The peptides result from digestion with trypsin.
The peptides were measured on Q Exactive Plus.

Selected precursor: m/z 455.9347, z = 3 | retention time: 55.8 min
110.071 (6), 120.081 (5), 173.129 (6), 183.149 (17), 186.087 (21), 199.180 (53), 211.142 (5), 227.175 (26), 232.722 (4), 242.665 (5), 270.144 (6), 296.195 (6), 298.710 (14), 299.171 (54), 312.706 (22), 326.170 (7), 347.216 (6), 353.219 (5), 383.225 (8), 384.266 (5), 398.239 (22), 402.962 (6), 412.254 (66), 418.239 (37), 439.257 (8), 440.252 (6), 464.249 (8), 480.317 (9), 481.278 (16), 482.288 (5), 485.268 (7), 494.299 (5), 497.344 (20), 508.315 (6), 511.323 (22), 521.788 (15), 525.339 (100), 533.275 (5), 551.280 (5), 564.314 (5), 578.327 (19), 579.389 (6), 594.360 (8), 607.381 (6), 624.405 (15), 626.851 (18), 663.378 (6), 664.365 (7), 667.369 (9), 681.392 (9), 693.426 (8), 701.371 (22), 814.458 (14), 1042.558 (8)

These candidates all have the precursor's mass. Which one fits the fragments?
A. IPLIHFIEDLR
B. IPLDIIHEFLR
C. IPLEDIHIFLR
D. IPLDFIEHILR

IPLDIIHEFLR, candidate B.

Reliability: 99%
Peaks accounted for:
418.239: y3-17
701.371: y5
578.327: y9^2+
626.851: y10^2+
183.149: a2
521.788: y8^2+
814.458: y6
1042.558: y8
439.257: b4
326.170: PLD internal
110.071: immonium H
120.081: immonium F
564.314: y4
211.142: b2